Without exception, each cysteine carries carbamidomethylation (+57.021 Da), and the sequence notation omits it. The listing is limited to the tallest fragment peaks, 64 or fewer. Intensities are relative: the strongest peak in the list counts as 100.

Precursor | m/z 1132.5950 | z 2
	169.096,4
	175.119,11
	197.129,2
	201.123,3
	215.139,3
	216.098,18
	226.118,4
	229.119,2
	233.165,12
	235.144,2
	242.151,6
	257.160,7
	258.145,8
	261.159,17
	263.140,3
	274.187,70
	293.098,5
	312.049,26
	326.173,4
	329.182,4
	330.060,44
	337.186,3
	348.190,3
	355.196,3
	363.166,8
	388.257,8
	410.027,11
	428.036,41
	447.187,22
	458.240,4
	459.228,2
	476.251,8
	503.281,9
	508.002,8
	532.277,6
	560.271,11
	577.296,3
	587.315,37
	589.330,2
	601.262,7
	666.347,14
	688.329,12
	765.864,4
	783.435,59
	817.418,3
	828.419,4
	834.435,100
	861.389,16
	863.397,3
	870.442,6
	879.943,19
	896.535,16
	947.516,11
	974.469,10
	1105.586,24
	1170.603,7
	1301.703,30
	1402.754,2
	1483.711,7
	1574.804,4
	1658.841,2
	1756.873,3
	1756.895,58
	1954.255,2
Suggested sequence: LFSQLTGDTPVGTLPAYDLQK
How sure: firm
Calculated mass: 2263.1736 Da
Error: +0.8 ppm
Intensity explained: 37%
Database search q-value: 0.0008
Observed mass: 2263.175 Da
Order not fixed by the main ion series: L1-F2, G7-D8, P10-V11, G12-T13, P15-A16, L19-K21
Identified fragments:
	169.096,4 ?
	175.119,11 ?
	197.129,2 ?
	201.123,3 ?
	215.139,3 ?
	216.098,18 ?
	226.118,4 ?
	229.119,2 ?
	233.165,12 a2
	235.144,2 ?
	242.151,6 ?
	257.160,7 y2-H2O
	258.145,8 y2-NH3
	261.159,17 b2
	263.140,3 ?
	274.187,70 ?
	293.098,5 ?
	312.049,26 ?
	326.173,4 ?
	329.182,4 internal SQL
	330.060,44 ?
	337.186,3 ?
	348.190,3 b3
	355.196,3 internal TPVG
	363.166,8 internal FSQ
	388.257,8 y3
	410.027,11 ?
	428.036,41 ?
	447.187,22 internal PAYD
	458.240,4 b4-H2O
	459.228,2 b4-NH3
	476.251,8 b4
	503.281,9 y4
	508.002,8 ?
	532.277,6 ?
	560.271,11 internal PAYDL
	577.296,3 ?
	587.315,37 ?
	589.330,2 b5
	601.262,7 ?
	666.347,14 y5
	688.329,12 internal PAYDLQ
	765.864,4 ?
	783.435,59 ?
	817.418,3 ?
	828.419,4 ?
	834.435,100 y7
	861.389,16 ?
	863.397,3 ?
	870.442,6 ?
	879.943,19 ?
	896.535,16 ?
	947.516,11 y8
	974.469,10 ?
	1105.586,24 y10
	1170.603,7 ?
	1301.703,30 y12
	1402.754,2 y13
	1483.711,7 ?
	1574.804,4 y15
	1658.841,2 ?
	1756.873,3 ?
	1756.895,58 ?
	1954.255,2 ?

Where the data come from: Peptides were generated by digestion with trypsin.